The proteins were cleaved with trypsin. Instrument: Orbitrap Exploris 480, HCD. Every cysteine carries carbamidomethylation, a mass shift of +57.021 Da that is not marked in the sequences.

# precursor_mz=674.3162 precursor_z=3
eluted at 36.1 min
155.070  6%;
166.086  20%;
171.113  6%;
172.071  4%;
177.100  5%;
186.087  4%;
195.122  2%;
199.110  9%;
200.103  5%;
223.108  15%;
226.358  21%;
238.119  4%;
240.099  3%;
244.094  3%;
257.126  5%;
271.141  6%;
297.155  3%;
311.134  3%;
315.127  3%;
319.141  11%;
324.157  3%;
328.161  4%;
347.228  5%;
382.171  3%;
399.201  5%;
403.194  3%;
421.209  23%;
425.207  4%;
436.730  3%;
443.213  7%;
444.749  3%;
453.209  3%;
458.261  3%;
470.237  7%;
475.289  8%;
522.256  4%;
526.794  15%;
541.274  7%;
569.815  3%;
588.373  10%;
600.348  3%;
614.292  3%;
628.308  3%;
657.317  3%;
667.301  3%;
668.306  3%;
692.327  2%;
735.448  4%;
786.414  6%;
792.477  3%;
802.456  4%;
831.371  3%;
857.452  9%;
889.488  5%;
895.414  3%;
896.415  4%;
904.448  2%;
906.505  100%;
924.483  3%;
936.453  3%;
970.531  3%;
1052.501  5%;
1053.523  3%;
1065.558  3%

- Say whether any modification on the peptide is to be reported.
  No, there is none to report.

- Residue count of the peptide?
  21 residues.

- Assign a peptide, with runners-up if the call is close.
  AAQQAASSSGQGQQAQTPTGF (confident)

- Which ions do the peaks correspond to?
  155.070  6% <?>;
166.086  20% <y1>;
171.113  6% <?>;
172.071  4% <?>;
177.100  5% <?>;
186.087  4% <?>;
195.122  2% <?>;
199.110  9% <?>;
200.103  5% <?>;
223.108  15% <y2>;
226.358  21% <?>;
238.119  4% <?>;
240.099  3% <?>;
244.094  3% <?>;
257.126  5% <?>;
271.141  6% <b3>;
297.155  3% <?>;
311.134  3% <?>;
315.127  3% <?>;
319.141  11% <?>;
324.157  3% <y3>;
328.161  4% <internal AQQ>;
347.228  5% <?>;
382.171  3% <b4-NH3>;
399.201  5% <b4>;
403.194  3% <y4-H2O>;
421.209  23% <y4>;
425.207  4% <?>;
436.730  3% <?>;
443.213  7% <?>;
444.749  3% <?>;
453.209  3% <b5-NH3>;
458.261  3% <?>;
470.237  7% <b5>;
475.289  8% <?>;
522.256  4% <y5>;
526.794  15% <?>;
541.274  7% <b6>;
569.815  3% <?>;
588.373  10% <?>;
600.348  3% <?>;
614.292  3% <?>;
628.308  3% <b7>;
657.317  3% <?>;
667.301  3% <?>;
668.306  3% <?>;
692.327  2% <?>;
735.448  4% <?>;
786.414  6% <?>;
792.477  3% <?>;
802.456  4% <?>;
831.371  3% <?>;
857.452  9% <?>;
889.488  5% <?>;
895.414  3% <?>;
896.415  4% <?>;
904.448  2% <?>;
906.505  100% <?>;
924.483  3% <?>;
936.453  3% <?>;
970.531  3% <?>;
1052.501  5% <?>;
1053.523  3% <?>;
1065.558  3% <?>

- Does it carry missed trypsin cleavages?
  None present.

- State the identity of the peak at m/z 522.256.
  m/z 522.256, ion y5, the last 5 residues (TPTGF), charge 1+.